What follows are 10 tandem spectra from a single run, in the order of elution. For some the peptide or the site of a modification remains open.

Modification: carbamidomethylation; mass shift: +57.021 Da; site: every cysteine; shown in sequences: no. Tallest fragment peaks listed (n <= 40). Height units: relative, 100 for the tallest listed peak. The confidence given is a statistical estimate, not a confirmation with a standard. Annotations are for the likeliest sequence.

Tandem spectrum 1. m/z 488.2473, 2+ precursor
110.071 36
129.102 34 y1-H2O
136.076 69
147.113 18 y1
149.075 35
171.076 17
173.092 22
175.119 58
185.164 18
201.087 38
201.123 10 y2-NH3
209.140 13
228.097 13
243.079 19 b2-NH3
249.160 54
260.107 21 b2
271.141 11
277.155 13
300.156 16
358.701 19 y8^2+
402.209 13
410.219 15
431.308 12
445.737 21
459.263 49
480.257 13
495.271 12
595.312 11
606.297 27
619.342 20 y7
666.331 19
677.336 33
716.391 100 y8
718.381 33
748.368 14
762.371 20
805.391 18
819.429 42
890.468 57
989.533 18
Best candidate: MQPGGLSSAK (high)
Molecular formula: C40H70N12O14S; Protein's organism: Bos taurus; Order not fixed by the main ion series: M1-Q2, G4-A9

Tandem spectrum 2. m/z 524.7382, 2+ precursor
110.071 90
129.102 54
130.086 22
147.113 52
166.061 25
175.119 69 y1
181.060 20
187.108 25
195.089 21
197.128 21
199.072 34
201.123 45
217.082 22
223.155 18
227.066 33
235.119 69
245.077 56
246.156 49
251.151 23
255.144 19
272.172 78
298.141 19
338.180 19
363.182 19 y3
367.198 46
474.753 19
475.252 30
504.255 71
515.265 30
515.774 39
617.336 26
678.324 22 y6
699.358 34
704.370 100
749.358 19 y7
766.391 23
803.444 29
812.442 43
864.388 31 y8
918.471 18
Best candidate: SPDATVDMGR (high)
Molecular formula: C41H69N13O17S; Protein's organism: Bos taurus; Order not fixed by the main ion series: S1-P2, T5-D7, M8-G9

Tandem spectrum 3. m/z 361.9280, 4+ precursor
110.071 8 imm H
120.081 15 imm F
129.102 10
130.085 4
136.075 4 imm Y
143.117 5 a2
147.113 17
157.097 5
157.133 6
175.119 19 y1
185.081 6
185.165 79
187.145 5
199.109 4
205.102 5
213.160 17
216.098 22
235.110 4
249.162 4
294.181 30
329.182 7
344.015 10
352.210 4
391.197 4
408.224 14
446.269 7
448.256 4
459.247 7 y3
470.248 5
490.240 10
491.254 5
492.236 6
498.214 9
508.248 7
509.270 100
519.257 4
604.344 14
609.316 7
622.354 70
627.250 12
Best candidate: AVIADSEYHHFR (low)

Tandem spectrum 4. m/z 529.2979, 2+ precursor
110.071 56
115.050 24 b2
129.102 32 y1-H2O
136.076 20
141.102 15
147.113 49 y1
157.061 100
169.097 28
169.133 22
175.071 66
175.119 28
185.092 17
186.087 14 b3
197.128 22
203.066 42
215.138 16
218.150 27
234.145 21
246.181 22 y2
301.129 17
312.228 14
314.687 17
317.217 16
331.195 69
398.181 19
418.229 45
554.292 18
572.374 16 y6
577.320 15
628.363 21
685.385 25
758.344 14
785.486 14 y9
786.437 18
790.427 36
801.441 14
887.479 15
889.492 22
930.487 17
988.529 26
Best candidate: GGASGGVGAVVVK (high)
Molecular formula: C45H80N14O15; Protein's organism: Bos taurus; Order not fixed by the main ion series: G5-V7, G8-V11
Apparently also in the isolation window: SDPYHTTTGPLSPSK (3+), giving b2 203.066, y2 234.145, y3 331.195, y4 418.229, y6 628.363, y7 685.385, y8 786.437, y9 887.479, y10 988.529

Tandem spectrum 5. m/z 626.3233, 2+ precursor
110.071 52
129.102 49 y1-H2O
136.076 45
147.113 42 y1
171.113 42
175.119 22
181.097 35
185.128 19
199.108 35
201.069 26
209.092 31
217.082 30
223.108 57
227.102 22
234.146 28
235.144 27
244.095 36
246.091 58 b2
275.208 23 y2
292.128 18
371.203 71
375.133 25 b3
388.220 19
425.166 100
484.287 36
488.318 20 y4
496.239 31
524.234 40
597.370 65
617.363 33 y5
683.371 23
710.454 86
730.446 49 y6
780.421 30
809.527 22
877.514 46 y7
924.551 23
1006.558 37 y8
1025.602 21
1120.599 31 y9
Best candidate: MNEFLENVKK (very high)
Molecular formula: C55H90N14O17S; Protein's organism: Bos taurus; Order not fixed by the main ion series: N7-V8
Apparently also in the isolation window: EPTDVIIIHSK (2+), giving b2 227.102, y2 234.146, y3 371.203, y4 484.287, y5 597.370, y6 710.454, y7 809.527, y8 924.551, y9 1025.602

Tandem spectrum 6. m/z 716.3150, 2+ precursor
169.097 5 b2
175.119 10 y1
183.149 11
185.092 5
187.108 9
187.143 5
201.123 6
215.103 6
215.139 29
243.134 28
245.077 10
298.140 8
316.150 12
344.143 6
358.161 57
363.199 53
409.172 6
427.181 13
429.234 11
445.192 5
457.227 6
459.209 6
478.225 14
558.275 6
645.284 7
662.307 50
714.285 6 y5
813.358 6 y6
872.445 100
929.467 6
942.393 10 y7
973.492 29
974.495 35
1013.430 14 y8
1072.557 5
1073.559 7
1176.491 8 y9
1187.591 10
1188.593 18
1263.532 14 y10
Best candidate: APSYAEVCSEYR (high)
Molecular formula: C61H90N16O22S; Protein's organism: Bos taurus; Order not fixed by the main ion series: A1-P2, C8-Y11
Apparently also in the isolation window: IEDVTPIPSDSTR (2+), giving b2 243.134, b3 358.161, y3 363.199, b4 457.227, y4 478.225, b5 558.275, y6 662.307, y8 872.445, y9 973.492, y10 1072.557, y11 1187.591

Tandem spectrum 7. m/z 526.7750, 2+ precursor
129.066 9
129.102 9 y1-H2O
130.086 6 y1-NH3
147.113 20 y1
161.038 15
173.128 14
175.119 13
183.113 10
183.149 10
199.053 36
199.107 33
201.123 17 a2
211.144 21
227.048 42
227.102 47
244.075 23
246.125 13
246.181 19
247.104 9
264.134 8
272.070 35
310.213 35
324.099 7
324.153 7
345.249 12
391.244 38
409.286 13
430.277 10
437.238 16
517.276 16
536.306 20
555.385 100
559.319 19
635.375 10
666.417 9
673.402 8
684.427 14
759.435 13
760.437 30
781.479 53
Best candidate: EVCSVAFLK (low)

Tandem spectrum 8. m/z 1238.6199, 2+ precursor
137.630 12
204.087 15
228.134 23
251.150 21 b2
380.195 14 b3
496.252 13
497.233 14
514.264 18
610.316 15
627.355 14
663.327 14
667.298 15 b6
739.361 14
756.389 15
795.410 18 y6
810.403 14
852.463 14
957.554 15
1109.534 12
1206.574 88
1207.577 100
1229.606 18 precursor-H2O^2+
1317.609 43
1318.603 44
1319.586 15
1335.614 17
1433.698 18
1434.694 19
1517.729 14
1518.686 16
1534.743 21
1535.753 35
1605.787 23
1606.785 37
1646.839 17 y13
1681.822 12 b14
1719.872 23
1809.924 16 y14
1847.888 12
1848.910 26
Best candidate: LHEATDYPWRPTLTPFEFQK (high)
Molecular formula: C117H166N28O32; Protein's organism: Bos taurus; Order not fixed by the main ion series: L1-H2, A4-D6, P8-T14, P15-K20

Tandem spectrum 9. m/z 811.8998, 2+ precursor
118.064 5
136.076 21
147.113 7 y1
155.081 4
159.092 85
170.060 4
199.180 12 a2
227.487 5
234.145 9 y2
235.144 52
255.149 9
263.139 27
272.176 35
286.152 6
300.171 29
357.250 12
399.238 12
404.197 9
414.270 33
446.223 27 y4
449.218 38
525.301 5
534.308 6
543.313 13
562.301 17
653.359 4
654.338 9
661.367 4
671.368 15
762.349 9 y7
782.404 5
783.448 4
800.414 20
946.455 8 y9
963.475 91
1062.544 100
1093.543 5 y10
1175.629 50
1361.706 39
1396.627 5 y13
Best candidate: ILDGMFAICGVPDSK (high)
Molecular formula: C71H115N17O22S2; Order not fixed by the main ion series: D3-M5, A7-I8, C9-V11, P12-D13
Apparently also in the isolation window: YVWLVYEQEGPLK (2+), giving b2 263.139, y3 357.250, y4 414.270, b3 449.218, y5 543.313, b4 562.301, b5 661.367, y7 800.414, y8 963.475, y9 1062.544, y10 1175.629, y11 1361.706

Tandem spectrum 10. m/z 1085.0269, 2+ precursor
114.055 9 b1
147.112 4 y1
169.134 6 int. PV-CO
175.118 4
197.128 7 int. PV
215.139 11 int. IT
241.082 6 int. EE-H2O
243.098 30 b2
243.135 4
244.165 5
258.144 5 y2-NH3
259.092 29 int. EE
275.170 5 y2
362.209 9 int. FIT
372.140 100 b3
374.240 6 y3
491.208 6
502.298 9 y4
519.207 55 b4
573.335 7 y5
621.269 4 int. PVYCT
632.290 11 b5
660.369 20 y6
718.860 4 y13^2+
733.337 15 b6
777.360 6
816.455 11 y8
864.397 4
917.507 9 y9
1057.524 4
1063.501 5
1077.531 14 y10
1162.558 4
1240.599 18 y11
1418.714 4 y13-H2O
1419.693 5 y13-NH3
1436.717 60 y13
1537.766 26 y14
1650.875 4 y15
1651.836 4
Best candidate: (ac)-AEEFITPVYCTGVSAQVQK (very high)
Molecular formula: C96H149N23O32S; Protein's organism: Bos taurus; Order not fixed by the main ion series: P7-V8, G12-V13

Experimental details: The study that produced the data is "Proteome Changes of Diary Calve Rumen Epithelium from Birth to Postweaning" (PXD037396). Species of origin: Bos taurus. Sample details: strain: Holstein; material: rumen epithelium. The protease used was trypsin. Run on Q Exactive HF, fragmented with HCD.